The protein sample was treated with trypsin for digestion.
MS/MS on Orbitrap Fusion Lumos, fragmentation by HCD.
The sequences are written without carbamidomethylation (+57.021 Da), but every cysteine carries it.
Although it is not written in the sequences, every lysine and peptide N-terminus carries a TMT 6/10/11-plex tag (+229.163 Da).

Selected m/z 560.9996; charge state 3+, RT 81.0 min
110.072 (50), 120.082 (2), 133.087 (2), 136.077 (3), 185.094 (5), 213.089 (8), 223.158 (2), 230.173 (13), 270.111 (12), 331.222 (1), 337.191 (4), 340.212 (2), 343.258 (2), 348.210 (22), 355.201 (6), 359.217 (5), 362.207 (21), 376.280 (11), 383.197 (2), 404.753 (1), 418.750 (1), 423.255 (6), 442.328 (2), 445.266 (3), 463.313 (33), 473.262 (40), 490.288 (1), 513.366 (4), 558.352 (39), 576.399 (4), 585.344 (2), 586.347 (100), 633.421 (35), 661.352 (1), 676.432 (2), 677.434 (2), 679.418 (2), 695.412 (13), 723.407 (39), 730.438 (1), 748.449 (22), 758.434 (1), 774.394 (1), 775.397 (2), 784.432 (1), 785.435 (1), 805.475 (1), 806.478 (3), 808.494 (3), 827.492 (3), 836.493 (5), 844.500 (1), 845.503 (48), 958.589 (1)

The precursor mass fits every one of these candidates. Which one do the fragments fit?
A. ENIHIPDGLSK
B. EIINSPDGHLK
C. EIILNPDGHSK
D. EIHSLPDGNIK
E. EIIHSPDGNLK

A
The b and y ion matches total 15 for A, 2 for B, 3 for C, 2 for D and 2 for E.

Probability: 99%
Fragment matches: 376.28 y1; 463.31 y2; 576.40 y3; 633.42 y4; 748.45 y5; 845.50 y6; 423.26 y6 2+; 958.59 y7; 359.22 b1; 473.26 b2; 586.35 b3; 723.41 b4; 362.21 b4 2+; 836.49 b5; 418.75 b5 2+; 223.16 y2-H2O 2+; 730.44 y5-H2O; 827.49 y6-H2O; 331.22 a1; 445.27 a2; 558.35 a3; 695.41 a4; 808.49 a5; 185.09 internal PD-CO; 213.09 internal PD; 270.11 internal PDG; 348.21 internal HIP; 383.20 internal IPDG; 110.07 immonium H; 230.17 cleaved tag